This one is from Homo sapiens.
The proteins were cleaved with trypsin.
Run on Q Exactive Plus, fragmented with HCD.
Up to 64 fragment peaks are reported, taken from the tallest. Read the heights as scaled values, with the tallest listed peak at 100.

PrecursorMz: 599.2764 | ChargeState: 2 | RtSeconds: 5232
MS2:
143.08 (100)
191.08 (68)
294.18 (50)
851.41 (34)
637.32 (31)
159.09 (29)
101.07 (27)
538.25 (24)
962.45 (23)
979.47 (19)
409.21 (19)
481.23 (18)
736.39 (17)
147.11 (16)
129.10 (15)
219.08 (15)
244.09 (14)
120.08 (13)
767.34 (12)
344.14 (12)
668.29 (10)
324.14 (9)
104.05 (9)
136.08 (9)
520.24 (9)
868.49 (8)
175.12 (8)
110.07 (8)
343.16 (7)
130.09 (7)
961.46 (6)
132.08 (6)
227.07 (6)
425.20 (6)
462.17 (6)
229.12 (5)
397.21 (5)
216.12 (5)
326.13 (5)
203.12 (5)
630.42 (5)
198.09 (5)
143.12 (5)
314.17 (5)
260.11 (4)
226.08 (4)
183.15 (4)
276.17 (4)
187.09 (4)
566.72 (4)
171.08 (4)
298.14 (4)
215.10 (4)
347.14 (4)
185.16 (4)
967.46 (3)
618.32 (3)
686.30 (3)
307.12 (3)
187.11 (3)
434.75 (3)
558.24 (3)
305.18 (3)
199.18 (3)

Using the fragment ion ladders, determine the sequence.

Precursor neutral mass is 1196.538 Da (m/z 599.2764, charge state 2+).

y ladder from the C-terminus, baseline water + proton = 19.018:
y1 147.11: +128.09 = K
y2 294.18: +147.07 = F
y3 409.21: +115.03 = D
y4 538.25: +129.04 = E
y5 637.32: +99.07 = V
y6 736.39: +99.07 = V
y7 851.41: +115.02 = D
y8 979.47: +128.06 = Q
End of the y ladder to MH+: 218.08 = possibly A + M(+15.99), or M + S

The b ladder begins at 1.007 (a proton) and is read from the N-terminus:
b2 219.08: +218.07 = possibly A + M(+15.99), or M + S
b3 347.14: +128.06 = Q
b4 462.17: +115.03 = D

The steps fix <218.07>QDVVEDFK, where a mass stands for residues that they leave open.

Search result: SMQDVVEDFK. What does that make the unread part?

218.07 = SM (calculated 218.073)
Calculated mass 1196.538 Da; observed 1196.538 Da.

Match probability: 99%
Fragment ions: 147.11 (y1), 294.18 (y2), 409.21 (y3), 538.25 (y4), 637.32 (y5), 736.39 (y6), 851.41 (y7), 979.47 (y8), 219.08 (b2), 347.14 (b3), 462.17 (b4), 129.10 (y1-H2O), 130.09 (y1-NH3), 276.17 (y2-H2O), 520.24 (y4-H2O), 961.46 (y8-H2O), 962.45 (y8-NH3), 481.23 (y8-H2O 2+), 191.08 (a2), 187.11 (int DV-CO), 215.10 (int DV), 229.12 (int VE), 260.11 (int MQ), 314.17 (int DVV), 326.13 (int VED-H2O), 343.16 (int QDV), 344.14 (int VED), 101.07 (imm(Q)), 104.05 (imm(M)), 120.08 (imm(F))